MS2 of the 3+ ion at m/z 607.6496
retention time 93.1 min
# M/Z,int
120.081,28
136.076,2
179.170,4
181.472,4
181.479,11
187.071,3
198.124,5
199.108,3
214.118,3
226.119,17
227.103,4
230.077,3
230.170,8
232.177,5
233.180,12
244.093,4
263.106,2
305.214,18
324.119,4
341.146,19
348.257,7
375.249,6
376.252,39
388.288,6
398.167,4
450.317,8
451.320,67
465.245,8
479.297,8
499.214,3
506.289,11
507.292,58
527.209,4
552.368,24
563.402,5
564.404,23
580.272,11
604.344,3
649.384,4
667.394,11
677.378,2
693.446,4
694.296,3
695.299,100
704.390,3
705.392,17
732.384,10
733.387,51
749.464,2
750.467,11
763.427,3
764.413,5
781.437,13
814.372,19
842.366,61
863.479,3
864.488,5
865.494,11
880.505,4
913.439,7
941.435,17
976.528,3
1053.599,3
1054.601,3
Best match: [TMTpro]-C[Carbamidomethyl]DDFVVNDTK[TMTpro]
Confidence: 99%
Also possible: nothing close
Chemical formula: C66[13C]14H127N15[15N]4O26S; Share of listed intensity explained: 49%; Bond coverage: 9 of 9; Measured neutral mass: 1819.927 Da
Peak labels:
- 695.30: b3
- 451.32: y1
- 842.37: b4
- 120.08: imm. F
- 552.37: y2
- 814.37: a4
- 305.21: cleaved tag
- 941.44: b5
- 781.44: y4
- 667.39: y3
- 580.27: b2
- 465.25: b1
- 913.44: a5
- 764.41: y4-NH3
- 649.38: y3-H2O
- 880.51: y5
- 230.08: internal-ND
- 863.48: y5-NH3
- 214.12: internal-VN
- 763.43: y4-H2O
Probably mixed in: [TMTpro]-AMPEPQDGELK[TMTpro]/3 at m/z 608.33, with b2 507.29, y2 564.40, b3 604.34, y3 693.45, b4 733.39, y4 750.47, y5 865.49

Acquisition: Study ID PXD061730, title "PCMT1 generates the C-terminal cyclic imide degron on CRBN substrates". Species in the dataset: Homo sapiens and Mus musculus. enzyme=trypsin. The instrument in this experiment was Orbitrap Eclipse; ions were fragmented by HCD.